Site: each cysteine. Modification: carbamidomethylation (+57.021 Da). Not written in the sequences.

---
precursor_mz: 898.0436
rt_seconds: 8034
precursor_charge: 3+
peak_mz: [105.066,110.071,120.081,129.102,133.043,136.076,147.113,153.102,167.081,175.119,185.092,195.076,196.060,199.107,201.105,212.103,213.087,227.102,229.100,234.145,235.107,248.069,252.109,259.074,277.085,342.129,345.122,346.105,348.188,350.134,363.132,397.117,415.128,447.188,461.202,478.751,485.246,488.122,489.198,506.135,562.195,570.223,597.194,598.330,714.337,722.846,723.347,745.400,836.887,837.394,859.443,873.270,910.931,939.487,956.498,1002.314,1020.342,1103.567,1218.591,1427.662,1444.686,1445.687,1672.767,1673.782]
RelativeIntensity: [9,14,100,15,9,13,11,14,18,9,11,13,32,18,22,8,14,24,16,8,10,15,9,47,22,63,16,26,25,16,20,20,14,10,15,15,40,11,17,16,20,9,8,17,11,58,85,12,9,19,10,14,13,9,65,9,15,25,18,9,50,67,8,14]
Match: EM(+15.99)SCFSDFPMPEDFPNFLHNSK [99%]
Chemical formula: C119H166N28O38S3
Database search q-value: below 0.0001
Source protein: Dimethylaniline monooxygenase [N-oxide-forming] 2 (Fmo2, Q8K2I3)
Position in protein: 65-86
Neutral mass: 2691.109 Da
Interpreted peaks:
* 110.071 = immonium H
* 120.081 = immonium F
* 129.102 = y1-H2O
* 133.043 = immonium C(cam)
* 147.113 = y1
* 199.107 = internal-PE-CO
* 201.105 = internal-PM-CO
* 212.103 = internal-PN
* 213.087 = b2-CH4SO
* 227.102 = internal-PE
* 229.100 = internal-PM
* 234.145 = y2
* 235.107 = internal-FS
* 248.069 = internal-SC
* 252.109 = internal-HN
* 259.074 = b2-H2O
* 277.085 = b2
* 342.129 = internal-PED
* 346.105 = b3-H2O
* 348.188 = y3
* 350.134 = internal-FSD
* 447.188 = internal-SDFP
* 478.751 = y8(2+)
* 485.246 = y4
* 489.198 = internal-PEDF
* 506.135 = b4-H2O
* 570.223 = internal-PMPED
* 598.330 = y5
* 714.337 = y12-NH3(2+)
* 722.846 = y12(2+)
* 723.347 = y12(2+) 13C
* 745.400 = y6
* 836.887 = y14(2+)
* 859.443 = y7
* 873.270 = b7
* 956.498 = y8
* 1020.342 = b8
* 1103.567 = y9
* 1218.591 = y10
* 1427.662 = y12-NH3
* 1444.686 = y12
* 1445.687 = y12 13C
* 1672.767 = y14
* 1673.782 = y14 13C

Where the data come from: Organism(s): Mus musculus. Experimental condition: genotype: wild type; material: lung; extract: integral membrane fraction (carbonate-extracted); time: adult. Proteins were cut into peptides with trypsin.